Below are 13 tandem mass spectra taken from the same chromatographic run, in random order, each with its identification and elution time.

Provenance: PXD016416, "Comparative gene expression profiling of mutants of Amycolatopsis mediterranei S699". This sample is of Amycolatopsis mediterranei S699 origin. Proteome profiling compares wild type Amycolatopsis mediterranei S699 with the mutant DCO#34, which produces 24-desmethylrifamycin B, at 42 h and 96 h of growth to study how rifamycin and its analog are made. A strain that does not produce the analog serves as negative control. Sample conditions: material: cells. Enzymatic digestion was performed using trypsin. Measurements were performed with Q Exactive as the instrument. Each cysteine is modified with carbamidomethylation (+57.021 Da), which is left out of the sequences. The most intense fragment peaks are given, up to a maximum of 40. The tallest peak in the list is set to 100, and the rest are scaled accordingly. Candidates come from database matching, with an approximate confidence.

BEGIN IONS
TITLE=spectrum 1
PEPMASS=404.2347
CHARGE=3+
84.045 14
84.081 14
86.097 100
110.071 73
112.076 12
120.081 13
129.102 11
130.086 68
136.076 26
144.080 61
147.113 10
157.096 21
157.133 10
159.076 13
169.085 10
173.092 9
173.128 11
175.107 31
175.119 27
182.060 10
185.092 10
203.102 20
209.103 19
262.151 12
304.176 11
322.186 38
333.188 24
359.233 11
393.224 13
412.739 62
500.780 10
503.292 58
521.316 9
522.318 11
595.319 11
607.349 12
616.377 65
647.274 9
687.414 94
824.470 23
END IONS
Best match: TTALHALVAASR
Confidence in the match: 0.99
Peak annotations:
175.119  y1
262.151  y2
333.188  y3
503.292  y5
616.377  y6
687.414  y7
824.470  y8
412.739  y8^2
203.102  b2
595.319  b6
185.092  b2-H2O
175.107  a2
159.076  AS internal
173.092  TA internal
209.103  HA internal
322.186  ALH internal
393.224  ALHA internal
86.097  imm(L/I)
110.071  imm(H)
RT: 46.0 min

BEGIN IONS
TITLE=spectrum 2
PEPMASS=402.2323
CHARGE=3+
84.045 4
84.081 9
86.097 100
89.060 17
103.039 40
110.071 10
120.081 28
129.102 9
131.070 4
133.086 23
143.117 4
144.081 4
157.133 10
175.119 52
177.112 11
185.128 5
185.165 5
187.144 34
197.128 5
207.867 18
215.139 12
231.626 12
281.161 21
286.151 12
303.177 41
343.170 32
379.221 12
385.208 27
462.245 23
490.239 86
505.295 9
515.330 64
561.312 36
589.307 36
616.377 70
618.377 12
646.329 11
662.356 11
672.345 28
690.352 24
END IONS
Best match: ARDFVTLVQR
Confidence in the match: 0.99
Peak annotations:
175.119  y1
303.177  y2
515.330  y4
616.377  y5
343.170  b3
490.239  b4
589.307  b5
690.352  b6
286.151  y2-NH3
672.345  b6-H2O
462.245  a4
561.312  a5
662.356  a6
187.144  TL-CO internal
197.128  TL-H2O internal
215.139  TL internal
84.045  imm(Q-NH3)
86.097  imm(L/I)
120.081  imm(F)
RT: 36.5 min

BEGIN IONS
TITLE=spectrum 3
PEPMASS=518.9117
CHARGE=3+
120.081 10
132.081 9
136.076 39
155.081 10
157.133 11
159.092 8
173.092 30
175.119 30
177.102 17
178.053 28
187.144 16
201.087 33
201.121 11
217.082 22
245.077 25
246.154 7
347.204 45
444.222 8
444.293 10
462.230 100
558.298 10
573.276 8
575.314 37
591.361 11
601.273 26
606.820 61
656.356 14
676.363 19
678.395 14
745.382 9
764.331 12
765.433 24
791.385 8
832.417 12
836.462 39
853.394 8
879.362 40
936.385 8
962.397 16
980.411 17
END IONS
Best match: WREEYDTLDTAR
Confidence in the match: 0.99
Peak annotations:
175.119  y1
246.154  y2
347.204  y3
462.230  y4
575.314  y5
676.363  y6
791.385  y7
601.273  b4
764.331  b5
879.362  b6
980.411  b7
444.222  y4-H2O
962.397  b7-H2O
573.276  a4
155.081  TA-H2O internal
173.092  TA internal
217.082  DT internal
136.076  imm(Y)
159.092  imm(W)
Looks chimeric with: AEASSFGVIR (2+, m/z 518.78): b2 201.087, y4 444.293, y5 591.361, y6 678.395, y8 836.462
RT: 34.9 min

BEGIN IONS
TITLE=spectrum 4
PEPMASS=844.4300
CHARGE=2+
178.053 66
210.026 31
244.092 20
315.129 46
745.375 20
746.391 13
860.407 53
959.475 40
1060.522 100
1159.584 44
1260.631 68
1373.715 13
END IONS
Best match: QDALTVTVDESPASVR
Confidence in the match: 0.99
Peak annotations:
745.375  y7
860.407  y8
959.475  y9
1060.522  y10
1159.584  y11
1260.631  y12
1373.715  y13
244.092  b2
315.129  b3
RT: 39.9 min

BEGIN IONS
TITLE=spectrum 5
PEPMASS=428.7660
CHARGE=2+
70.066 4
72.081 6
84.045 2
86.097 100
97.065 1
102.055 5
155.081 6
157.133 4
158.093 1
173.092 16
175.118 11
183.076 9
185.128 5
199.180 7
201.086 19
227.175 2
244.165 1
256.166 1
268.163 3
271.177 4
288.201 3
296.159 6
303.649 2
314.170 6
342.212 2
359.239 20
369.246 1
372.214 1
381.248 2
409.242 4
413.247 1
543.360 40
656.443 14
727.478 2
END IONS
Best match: EALLAALR
Confidence in the match: 0.99
Peak annotations:
175.118  y1
288.201  y2
359.239  y3
543.360  y5
656.443  y6
727.478  y7
201.086  b2
314.170  b3
158.093  y1-NH3
271.177  y2-NH3
342.212  y3-NH3
413.247  y4-NH3
183.076  b2-H2O
296.159  b3-H2O
409.242  b4-H2O
102.055  a1
173.092  a2
157.133  AL-CO internal
185.128  AL internal
199.180  LL-CO internal
227.175  LL internal
256.166  LAA internal
369.246  ALLA internal
84.045  imm(E-H2O)
86.097  imm(L/I)
RT: 52.4 min

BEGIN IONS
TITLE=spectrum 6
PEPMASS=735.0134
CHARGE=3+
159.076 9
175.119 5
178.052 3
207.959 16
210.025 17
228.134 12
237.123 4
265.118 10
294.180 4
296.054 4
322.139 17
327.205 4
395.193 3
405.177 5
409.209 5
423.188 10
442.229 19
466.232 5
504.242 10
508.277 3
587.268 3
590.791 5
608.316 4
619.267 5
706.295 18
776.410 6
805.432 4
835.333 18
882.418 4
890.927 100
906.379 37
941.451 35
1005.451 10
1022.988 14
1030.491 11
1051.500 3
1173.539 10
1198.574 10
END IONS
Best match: TGYTPQRPEPAVAESDEAER
Confidence in the match: 0.99
Peak annotations:
175.119  y1
504.242  y4
619.267  y5
706.295  y6
835.333  y7
906.379  y8
1005.451  y9
1173.539  y11
587.268  y11^2
890.927  y16^2
941.451  y17^2
1022.988  y18^2
1051.500  y19^2
159.076  b2
322.139  b3
423.188  b4
1030.491  b9
1198.574  b11
882.418  y16-NH3^2
405.177  b4-H2O
442.229  b8-H2O^2
590.791  b11-H2O^2
395.193  a4
237.123  YT-CO internal
265.118  YT internal
608.316  PQRPE internal
RT: 36.8 min

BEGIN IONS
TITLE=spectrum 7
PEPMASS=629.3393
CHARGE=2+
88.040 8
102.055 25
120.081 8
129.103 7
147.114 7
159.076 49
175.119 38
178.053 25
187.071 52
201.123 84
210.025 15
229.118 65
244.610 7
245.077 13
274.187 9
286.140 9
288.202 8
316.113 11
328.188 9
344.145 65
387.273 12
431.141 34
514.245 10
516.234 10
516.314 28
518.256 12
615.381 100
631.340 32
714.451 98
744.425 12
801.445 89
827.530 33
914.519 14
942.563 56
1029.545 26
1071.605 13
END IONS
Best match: DAEDLVVEVLR
Confidence in the match: 0.99
Peak annotations:
175.119  y1
288.202  y2
387.273  y3
516.314  y4
615.381  y5
714.451  y6
827.530  y7
942.563  y8
1071.605  y9
187.071  b2
316.113  b3
431.141  b4
88.040  a1
159.076  a2
245.077  ED internal
328.188  DLV internal
102.055  imm(E)
Looks chimeric with: DLDLGLLDEVR (2+, m/z 629.34): b2 229.118, y2 274.187, b3 344.145, y4 518.256, y5 631.340, y6 744.425, y7 801.445
RT: 58.3 min

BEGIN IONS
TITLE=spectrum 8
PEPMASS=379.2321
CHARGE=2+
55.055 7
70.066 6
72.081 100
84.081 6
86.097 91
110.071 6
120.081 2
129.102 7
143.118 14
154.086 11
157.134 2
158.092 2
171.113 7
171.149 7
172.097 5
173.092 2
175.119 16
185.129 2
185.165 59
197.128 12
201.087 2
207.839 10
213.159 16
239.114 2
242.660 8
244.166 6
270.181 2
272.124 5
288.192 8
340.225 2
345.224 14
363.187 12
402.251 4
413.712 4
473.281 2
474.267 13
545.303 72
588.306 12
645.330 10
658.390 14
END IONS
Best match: VLAEAVR
Confidence in the match: 0.95
Peak annotations:
175.119  y1
345.224  y3
474.267  y4
545.303  y5
658.390  y6
213.159  b2
158.092  y1-NH3
185.165  a2
143.118  AV-CO internal
157.134  LA-CO internal
171.113  AV internal
173.092  AE-CO internal
185.129  LA internal
201.087  AE internal
272.124  AEA internal
72.081  imm(V)
86.097  imm(L/I)
RT: 27.1 min

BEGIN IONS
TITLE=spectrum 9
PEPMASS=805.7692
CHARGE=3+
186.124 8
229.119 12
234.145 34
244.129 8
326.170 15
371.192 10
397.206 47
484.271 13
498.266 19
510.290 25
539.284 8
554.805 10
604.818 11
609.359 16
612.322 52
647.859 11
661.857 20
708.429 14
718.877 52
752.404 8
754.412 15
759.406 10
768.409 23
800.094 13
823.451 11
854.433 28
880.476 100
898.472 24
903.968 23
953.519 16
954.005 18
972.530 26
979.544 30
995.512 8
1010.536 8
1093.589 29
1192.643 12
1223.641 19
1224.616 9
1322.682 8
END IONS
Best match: IDDKGNRVPLDVNVGDVVIYSK
Confidence in the match: 0.99
Peak annotations:
234.145  y2
397.206  y3
510.290  y4
609.359  y5
708.429  y6
823.451  y7
880.476  y8
979.544  y9
1093.589  y10
1192.643  y11
759.406  y14^2
972.530  y18^2
229.119  b2
898.472  b8
995.512  b9
498.266  b9^2
554.805  b10^2
1223.641  b11
612.322  b11^2
661.857  b12^2
718.877  b13^2
768.409  b14^2
854.433  b16^2
903.968  b17^2
800.094  prec-NH3^3
186.124  KG internal
244.129  DK internal
326.170  PLD internal
371.192  VGDV internal
539.284  PLDVN internal
RT: 60.8 min

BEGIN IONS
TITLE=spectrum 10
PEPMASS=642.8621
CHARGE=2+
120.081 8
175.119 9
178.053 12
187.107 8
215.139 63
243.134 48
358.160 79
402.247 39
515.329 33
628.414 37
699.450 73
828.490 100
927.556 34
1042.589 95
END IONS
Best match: LEDVEALLGGLR
Confidence in the match: 0.99
Peak annotations:
175.119  y1
402.247  y4
515.329  y5
628.414  y6
699.450  y7
828.490  y8
927.556  y9
1042.589  y10
243.134  b2
358.160  b3
215.139  a2
RT: 52.9 min

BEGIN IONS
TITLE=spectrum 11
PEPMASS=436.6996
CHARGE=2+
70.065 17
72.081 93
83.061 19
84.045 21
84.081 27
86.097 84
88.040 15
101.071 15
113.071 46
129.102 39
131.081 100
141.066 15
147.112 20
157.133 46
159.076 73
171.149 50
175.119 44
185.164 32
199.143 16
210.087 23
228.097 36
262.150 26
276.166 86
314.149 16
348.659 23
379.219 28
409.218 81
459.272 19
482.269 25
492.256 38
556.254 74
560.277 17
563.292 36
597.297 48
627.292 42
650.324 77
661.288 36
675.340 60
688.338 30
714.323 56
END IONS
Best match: ASSAM[Oxidation]FSR
Confidence in the match: 0.99
Peak annotations:
175.119  y1
262.150  y2
409.218  y3
556.254  y4
627.292  y5
314.149  y5^2
714.323  y6
159.076  b2
492.256  y4-CH4SO
563.292  y5-CH4SO
650.324  y6-CH4SO
348.659  y6-H2O^2
141.066  b2-H2O
228.097  b3-H2O
131.081  a2
RT: 28.2 min

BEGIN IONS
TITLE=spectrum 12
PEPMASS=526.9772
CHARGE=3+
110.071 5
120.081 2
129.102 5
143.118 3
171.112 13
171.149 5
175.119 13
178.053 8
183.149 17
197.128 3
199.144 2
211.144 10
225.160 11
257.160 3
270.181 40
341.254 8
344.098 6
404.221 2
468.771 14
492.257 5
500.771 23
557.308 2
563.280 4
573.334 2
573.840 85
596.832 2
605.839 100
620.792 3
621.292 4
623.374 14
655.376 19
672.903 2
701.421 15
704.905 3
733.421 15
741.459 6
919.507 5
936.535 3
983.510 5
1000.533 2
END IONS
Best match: LGVVPIPTNRPM[Oxidation]IR
Confidence in the match: 0.99
Peak annotations:
175.119  y1
1000.533  y8
500.771  y8^2
557.308  y9^2
605.839  y10^2
655.376  y11^2
704.905  y12^2
733.421  y13^2
171.112  b2
270.181  b3
936.535  y8-CH4SO
983.510  y8-NH3
468.771  y8-CH4SO^2
492.257  y8-NH3^2
573.840  y10-CH4SO^2
596.832  y10-H2O^2
623.374  y11-CH4SO^2
672.903  y12-CH4SO^2
701.421  y13-CH4SO^2
143.118  a2
171.149  VV-CO internal
183.149  PI-CO internal
197.128  VP internal
199.144  VV internal
211.144  PI internal
RT: 39.8 min

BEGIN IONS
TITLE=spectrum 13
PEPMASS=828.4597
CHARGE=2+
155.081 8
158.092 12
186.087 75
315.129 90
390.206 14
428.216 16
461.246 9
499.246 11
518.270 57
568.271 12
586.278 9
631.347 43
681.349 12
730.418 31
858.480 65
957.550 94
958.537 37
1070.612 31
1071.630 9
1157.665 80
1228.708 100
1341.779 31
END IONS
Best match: NAEIASIVQVLGAGTGR
Confidence in the match: 0.99
Peak annotations:
390.206  y4
461.246  y5
518.270  y6
631.347  y7
730.418  y8
858.480  y9
957.550  y10
1070.612  y11
1157.665  y12
1228.708  y13
1341.779  y14
186.087  b2
315.129  b3
428.216  b4
499.246  b5
586.278  b6
568.271  b6-H2O
681.349  b7-H2O
158.092  a2
RT: 53.0 min